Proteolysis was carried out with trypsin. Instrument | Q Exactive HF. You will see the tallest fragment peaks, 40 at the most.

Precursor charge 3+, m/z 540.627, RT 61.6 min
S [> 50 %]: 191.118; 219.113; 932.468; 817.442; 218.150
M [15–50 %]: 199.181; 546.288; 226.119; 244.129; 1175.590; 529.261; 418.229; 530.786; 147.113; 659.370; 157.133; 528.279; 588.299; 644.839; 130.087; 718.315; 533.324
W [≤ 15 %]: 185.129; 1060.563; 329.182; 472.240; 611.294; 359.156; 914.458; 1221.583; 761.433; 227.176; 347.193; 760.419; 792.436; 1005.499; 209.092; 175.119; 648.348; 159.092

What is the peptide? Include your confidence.
FAIIDKDGTIQAEAK
Estimated probability: 99%

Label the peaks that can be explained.
m/z 147.113: y1
m/z 218.150: y2
m/z 347.193: y3
m/z 418.229: y4
m/z 546.288: y5
m/z 659.370: y6
m/z 760.419: y7
m/z 817.442: y8
m/z 932.468: y9
m/z 1060.563: y10
m/z 530.786: y10^2
m/z 1175.590: y11
m/z 588.299: y11^2
m/z 644.839: y12^2
m/z 219.113: b2
m/z 130.087: y1-17
m/z 329.182: y3-18
m/z 528.279: y5-18
m/z 529.261: y5-17
m/z 914.458: y9-18
m/z 191.118: a2
m/z 157.133: internal AI-28
m/z 185.129: internal AI
m/z 199.181: internal II-28
m/z 227.176: internal II
m/z 244.129: internal DK
m/z 359.156: internal DKD
m/z 472.240: internal IDKD

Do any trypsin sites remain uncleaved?
Yes: after K6 (1 in all).